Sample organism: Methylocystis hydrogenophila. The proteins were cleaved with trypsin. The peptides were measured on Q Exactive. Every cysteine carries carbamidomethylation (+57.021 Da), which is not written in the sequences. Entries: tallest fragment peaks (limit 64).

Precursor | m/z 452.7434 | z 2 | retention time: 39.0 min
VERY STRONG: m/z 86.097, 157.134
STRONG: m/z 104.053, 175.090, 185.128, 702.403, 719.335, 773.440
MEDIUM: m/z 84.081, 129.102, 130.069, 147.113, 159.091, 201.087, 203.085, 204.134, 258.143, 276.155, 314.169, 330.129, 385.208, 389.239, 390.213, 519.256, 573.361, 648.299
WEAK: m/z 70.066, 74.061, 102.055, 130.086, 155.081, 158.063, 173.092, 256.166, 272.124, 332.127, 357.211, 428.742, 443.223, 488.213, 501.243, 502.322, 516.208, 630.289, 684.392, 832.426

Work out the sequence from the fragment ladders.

The 2+ precursor at m/z 452.7434 corresponds to a neutral mass of 903.472 Da.

y ions read from the C-terminal end; the starting point is water plus a proton (19.018):
y1 147.113: +128.095 = K
y2 276.155: +129.042 = E
y3 389.239: +113.084 = L/I
y4 502.322: +113.083 = L/I
y5 573.361: +71.039 = A
y6 702.403: +129.042 = E
y7 773.440: +71.037 = A
What remains between the final y ion and the whole peptide (MH+)? 131.04 = M

b series | from N-terminus | start H+ (1.007):
b2 203.085: +202.078 = a gap, perhaps A + M, or D + S, or T + T
b3 332.127: +129.042 = E

Assigned peptide MAEALIEK, theoretical mass 903.474 Da. Note that the steps do not separate L from I.

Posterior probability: 0.99
Fragment annotation: {"int(AL-28)": 157.134, "L/I immonium": 86.097, "M immonium": 104.053, "int(AL)": 185.128, "a2": 175.090, "y7": 773.440, "y6": 702.403, "b2": 203.085, "int(AE)": 201.087, "y5": 573.361, "y1": 147.113, "y1-18": 129.102, "y2": 276.155, "int(EAL)": 314.169, "y3": 389.239, "y2-18": 258.143, "int(AEAL)": 385.208, "K-17 immonium": 84.081, "int(AE-28)": 173.092, "y1-17": 130.086, "int(AEA)": 272.124, "E immonium": 102.055, "y6-18": 684.392, "y4": 502.322, "b3": 332.127}